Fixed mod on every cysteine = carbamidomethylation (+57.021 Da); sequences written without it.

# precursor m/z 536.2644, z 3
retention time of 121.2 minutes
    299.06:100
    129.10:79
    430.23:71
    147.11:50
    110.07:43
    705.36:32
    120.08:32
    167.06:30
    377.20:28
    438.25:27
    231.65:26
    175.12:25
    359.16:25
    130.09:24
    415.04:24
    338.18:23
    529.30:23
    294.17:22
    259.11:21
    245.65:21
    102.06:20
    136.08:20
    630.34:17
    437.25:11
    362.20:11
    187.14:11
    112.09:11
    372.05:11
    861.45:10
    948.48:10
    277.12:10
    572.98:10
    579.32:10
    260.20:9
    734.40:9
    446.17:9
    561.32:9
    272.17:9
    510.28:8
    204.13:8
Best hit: RHT[Phospho]IASGVDCGLLK
Probability: 98%
Modified residues: phosphorylation on T3 | Formula: C64H112N21O23PS | Theoretical neutral mass: 1605.7698 Da | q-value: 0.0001 | From protein: Suppressor APC domain-containing protein 2 (SAPCD2, Q86UD0) | Residues: 217-230 | Protein's organism: Homo sapiens | Neutral mass: 1605.771 Da | Order not fixed by the main ion series: R1-H2, T3-A5, G7-V8, D9-G11
Peak identities:
- y1+, 147.11
- y2+, 260.20
- y3++, 187.14
- y6+, 705.36
- y8+, 861.45
- y9+, 948.48
- b2+, 294.17
- y1-H2O+, 129.10
- y1-NH3+, 130.09
- b3-H3PO4+, 377.20
- b4-H3PO4++, 245.65
- SGVD internal, 359.16
- DCGL internal, 446.17
- Imm-H, 110.07
- Imm-R-NH3, 112.09

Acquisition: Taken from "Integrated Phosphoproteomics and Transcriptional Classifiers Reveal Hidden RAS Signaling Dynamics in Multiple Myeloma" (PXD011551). Sampled organism(s): Homo sapiens. Cells lysed in guanidine HCl, trypsin digested, desalted on C18, phosphopeptides enriched by Fe3+-IMAC; nanoLC 3.5 h gradient on C18, Q Exactive Plus, data-dependent HCD, label-free. Experimental condition: health: multiple myeloma; strain: AMO-1; extract: phosphopeptide enrichment (Fe3+-IMAC). The protease here was trypsin. Recorded with HCD fragmentation (instrument: Q Exactive Plus).